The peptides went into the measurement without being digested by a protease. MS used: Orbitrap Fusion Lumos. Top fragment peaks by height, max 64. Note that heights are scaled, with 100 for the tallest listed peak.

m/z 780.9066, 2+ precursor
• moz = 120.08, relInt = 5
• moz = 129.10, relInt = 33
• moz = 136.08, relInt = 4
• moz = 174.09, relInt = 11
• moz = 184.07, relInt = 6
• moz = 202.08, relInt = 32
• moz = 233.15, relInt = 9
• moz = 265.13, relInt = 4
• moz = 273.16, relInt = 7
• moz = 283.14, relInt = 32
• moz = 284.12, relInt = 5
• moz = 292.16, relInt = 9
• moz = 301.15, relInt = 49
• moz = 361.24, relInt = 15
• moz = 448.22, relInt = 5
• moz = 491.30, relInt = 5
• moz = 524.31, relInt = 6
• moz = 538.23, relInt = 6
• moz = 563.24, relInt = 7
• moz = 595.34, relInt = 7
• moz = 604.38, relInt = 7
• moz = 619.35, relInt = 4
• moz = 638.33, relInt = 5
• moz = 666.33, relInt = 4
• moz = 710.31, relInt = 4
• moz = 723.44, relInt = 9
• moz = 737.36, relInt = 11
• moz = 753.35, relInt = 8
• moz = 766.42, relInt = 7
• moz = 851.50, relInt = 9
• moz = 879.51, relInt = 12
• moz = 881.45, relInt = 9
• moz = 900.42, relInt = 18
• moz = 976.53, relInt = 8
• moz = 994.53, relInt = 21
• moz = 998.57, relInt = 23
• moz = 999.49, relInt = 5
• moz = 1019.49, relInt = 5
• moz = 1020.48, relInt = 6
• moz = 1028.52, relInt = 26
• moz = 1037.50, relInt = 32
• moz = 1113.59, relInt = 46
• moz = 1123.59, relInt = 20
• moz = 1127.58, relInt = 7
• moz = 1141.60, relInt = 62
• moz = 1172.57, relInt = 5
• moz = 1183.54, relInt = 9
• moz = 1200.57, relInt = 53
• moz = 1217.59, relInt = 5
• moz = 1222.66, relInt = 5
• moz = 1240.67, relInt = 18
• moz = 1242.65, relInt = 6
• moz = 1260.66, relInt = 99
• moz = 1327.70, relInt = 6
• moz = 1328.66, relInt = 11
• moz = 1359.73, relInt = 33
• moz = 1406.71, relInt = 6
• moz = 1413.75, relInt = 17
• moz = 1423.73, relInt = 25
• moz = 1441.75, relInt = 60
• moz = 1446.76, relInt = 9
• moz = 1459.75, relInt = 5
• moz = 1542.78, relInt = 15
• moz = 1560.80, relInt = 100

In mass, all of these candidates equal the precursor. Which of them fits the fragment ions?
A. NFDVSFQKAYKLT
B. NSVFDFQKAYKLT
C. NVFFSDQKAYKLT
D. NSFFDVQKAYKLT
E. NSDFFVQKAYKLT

Which one? B, NSVFDFQKAYKLT.

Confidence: 99%
Labelled peaks: 120.08 = F immonium, 136.08 = Y immonium, 174.09 = a2, 184.07 = b2-H2O, 202.08 = b2, 233.15 = y2, 273.16 = a3, 283.14 = b3-H2O, 284.12 = b3-NH3, 292.16 = int YK, 301.15 = b3, 361.24 = y3, 448.22 = b4, 491.30 = int KAYK, 524.31 = y4, 538.23 = int FDFQ, 563.24 = b5, 595.34 = y5, 710.31 = b6, 723.44 = y6, 851.50 = y7, 998.57 = y8, 1019.49 = b9-H2O, 1020.48 = b9-NH3, 1037.50 = b9, 1113.59 = y9, 1172.57 = a10, 1183.54 = b10-NH3, 1200.57 = b10, 1242.65 = y10-H2O, 1260.66 = y10, 1328.66 = b11, 1359.73 = y11, 1413.75 = a12, 1423.73 = b12-H2O, 1441.75 = b12, 1446.76 = y12, 1560.80 = prec